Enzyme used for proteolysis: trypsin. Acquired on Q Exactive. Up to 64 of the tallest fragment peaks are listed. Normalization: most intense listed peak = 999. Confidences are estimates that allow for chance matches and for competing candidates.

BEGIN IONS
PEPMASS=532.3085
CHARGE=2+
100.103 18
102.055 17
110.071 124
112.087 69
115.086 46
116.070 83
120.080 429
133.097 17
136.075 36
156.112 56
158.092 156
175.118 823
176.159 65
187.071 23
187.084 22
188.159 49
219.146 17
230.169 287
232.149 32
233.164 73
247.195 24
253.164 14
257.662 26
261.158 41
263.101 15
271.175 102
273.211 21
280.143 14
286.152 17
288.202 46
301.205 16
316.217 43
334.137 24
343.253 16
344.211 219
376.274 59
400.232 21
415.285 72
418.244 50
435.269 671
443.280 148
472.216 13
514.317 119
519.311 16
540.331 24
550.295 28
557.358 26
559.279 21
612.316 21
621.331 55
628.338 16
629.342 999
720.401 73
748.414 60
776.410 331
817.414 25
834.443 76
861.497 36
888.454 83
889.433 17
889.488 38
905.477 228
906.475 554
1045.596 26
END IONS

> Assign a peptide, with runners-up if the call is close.
* [TMT6plex]-NVADFLR: 99%

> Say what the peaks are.
- y1, 175.118
- y2, 288.202
- y3, 435.269
- y4, 550.295
- y5, 621.331
- y6, 720.401
- b1, 344.211
- b2, 443.280
- b3, 514.317
- b4, 629.342
- b5, 776.410
- b6, 889.488
- y1-NH3, 158.092
- y2-NH3, 271.175
- y3-NH3, 418.244
- b4-NH3, 612.316
- a1, 316.217
- a2, 415.285
- a5, 748.414
- a6, 861.497
- int(AD), 187.071
- int(FL-CO), 233.164
- int(FL), 261.158
- int(DF), 263.101
- int(ADF), 334.137
- R-NH3 immonium, 112.087
- F immonium, 120.080
- intact tag, 230.169

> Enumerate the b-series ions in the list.
b1, b2, b3, b4, b5 and b6.

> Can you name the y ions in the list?
y1, y2, y3, y4, y5 and y6.

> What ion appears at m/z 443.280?
m/z 443.280 is due to b2, that is, the first 2 residues (NV), charge 1+.